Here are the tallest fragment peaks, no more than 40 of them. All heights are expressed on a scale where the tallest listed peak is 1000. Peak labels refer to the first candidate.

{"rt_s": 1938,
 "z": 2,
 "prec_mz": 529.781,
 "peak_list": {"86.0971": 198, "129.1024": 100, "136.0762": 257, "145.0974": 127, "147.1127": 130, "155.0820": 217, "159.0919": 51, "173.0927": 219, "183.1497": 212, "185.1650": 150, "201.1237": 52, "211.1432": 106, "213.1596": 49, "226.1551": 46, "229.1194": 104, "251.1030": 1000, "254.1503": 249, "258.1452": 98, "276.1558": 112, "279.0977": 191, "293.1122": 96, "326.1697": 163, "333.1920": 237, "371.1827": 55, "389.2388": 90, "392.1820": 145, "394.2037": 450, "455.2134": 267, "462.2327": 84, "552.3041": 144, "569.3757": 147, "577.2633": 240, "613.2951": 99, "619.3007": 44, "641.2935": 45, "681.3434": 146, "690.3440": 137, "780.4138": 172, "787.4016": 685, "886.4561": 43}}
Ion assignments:
147.1127,y1 +K
333.1920,y2 +W
462.2327,y3 +E
577.2633,y4 +D
690.3440,y5 +I
787.4016,y6 +P
394.2037,y6^2
886.4561,y7 +V
173.0927,b2 +AT
129.1024,y1-H2O
155.0820,b2-H2O
254.1503,b3-H2O
145.0974,a2
183.1497,int PI-CO
201.1237,int TV
211.1432,int PI
229.1194,int ID
326.1697,int PID
455.2134,int PIDE
641.2935,int PIDEW
86.0971,imm L/I
159.0919,imm W
Best match: ATVPIDEWK (0.99)
Chemical formula: C49H75N11O15
Calculated mass: 1057.5444 Da
From protein: Elongation factor 1-gamma (BJF96_g5925, A0A2J8CL00)
Residues: 257-265
Species: Verticillium dahliae
Observed mass: 1057.547 Da

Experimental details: The sample analysed here came from Verticillium dahliae JR2. Conditions of this sample: strain: JR2; material: vegetative mycelium; medium: potato dextrose medium; time: 72 h growth; extract: GFP-Trap affinity pull-down eluate. The enzyme used for digestion was trypsin. Spectra were acquired by HCD fragmentation; the instrument was Q Exactive HF.